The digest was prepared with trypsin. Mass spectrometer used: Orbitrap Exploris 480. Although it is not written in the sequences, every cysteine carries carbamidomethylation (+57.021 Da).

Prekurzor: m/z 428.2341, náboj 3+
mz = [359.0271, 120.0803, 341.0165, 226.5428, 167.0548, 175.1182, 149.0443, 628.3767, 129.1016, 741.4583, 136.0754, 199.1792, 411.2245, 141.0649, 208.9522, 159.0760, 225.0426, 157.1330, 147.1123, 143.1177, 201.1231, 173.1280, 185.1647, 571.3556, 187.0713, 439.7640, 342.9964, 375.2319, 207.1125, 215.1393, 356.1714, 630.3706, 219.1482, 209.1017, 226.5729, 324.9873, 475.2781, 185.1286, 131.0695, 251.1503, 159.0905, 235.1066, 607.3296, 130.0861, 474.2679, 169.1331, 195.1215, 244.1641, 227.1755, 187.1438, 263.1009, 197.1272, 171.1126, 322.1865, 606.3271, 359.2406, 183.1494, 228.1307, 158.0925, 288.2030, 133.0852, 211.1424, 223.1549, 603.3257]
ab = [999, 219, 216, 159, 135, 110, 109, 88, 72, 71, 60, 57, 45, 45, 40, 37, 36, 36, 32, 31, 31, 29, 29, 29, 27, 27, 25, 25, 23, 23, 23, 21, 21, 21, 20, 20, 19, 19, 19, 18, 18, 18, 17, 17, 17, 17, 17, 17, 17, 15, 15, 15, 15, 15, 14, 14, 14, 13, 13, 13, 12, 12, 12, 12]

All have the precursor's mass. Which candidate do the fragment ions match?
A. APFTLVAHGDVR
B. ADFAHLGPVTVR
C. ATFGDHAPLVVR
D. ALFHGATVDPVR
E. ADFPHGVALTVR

B; ADFAHLGPVTVR.

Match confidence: 99%
Interpreted peaks:
120.0803,F immonium
175.1182,y1
628.3767,y6
741.4583,y7
159.0760,a2
571.3556,y5
187.0713,b2
439.7640,y8 2+
375.2319,y3
475.2781,y9 2+
606.3271,y11 2+
158.0925,y1-NH3